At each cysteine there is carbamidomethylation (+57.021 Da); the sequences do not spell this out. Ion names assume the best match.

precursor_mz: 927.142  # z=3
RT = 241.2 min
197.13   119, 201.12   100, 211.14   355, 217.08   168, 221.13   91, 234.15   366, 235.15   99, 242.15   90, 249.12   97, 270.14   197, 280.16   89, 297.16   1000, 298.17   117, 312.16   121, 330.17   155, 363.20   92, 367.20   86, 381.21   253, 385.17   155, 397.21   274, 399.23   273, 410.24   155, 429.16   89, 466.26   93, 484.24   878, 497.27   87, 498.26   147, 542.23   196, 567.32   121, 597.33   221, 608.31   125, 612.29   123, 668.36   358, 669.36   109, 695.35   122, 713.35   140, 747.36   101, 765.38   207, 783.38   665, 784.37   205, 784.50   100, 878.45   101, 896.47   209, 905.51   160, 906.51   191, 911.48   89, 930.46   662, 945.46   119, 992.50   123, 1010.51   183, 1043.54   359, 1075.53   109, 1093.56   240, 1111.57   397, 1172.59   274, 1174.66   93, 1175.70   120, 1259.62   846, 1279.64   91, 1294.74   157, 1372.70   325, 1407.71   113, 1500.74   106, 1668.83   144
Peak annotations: 234.15 is y2+ +SK | 397.21 is y3+ +Y | 484.24 is y4+ +S | 597.33 is y5+ +I | 668.36 is y6+ +A | 930.46 is y8+ +FD | 1043.54 is y9+ +L | 1172.59 is y10+ +E | 1259.62 is y11+ +S | 1372.70 is y12+ +I | 1668.83 is y15+ +PAQ | 211.14 is b2+ +PL | 298.17 is b3+ +S | 399.23 is b4+ +T | 567.32 is b6+ +PA | 896.47 is b9+ +SEI | 1010.51 is b10+ +N | 1111.57 is b11+ +T | 1279.64 is b13+ +PA | 1407.71 is b14+ +Q | 280.16 is b3-H2O+ | 381.21 is b4-H2O+ | 765.38 is b8-H2O+ | 992.50 is b10-H2O+ | 1093.56 is b11-H2O+ | 201.12 is int LS | 217.08 is int SE | 242.15 is int QI | 270.14 is int TPA | 297.16 is int PAQ | 312.16 is int SEI-H2O | 330.17 is int SEI | 385.17 is int PASE | 410.24 is int PAQI | 497.27 is int PAQIS | 498.26 is int PASEI
Leading candidate: PLSTPASEINTPAQISELFDAISYSK (high)
Modified residues: none
Chemical formula: C124H195N29O43
Calculated mass: 2778.3964 Da
Matched intensity: 72%
Source protein: Aminopeptidase N (ANPEP, P15144)
Residues: 454-479
Measured neutral mass: 2778.404 Da

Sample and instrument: The sample derives from Homo sapiens. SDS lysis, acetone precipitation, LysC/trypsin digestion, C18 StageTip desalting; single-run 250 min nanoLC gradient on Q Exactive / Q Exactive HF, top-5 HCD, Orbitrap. The sample: material: cell line; strain: HEYA8. Fragmentation technique: HCD.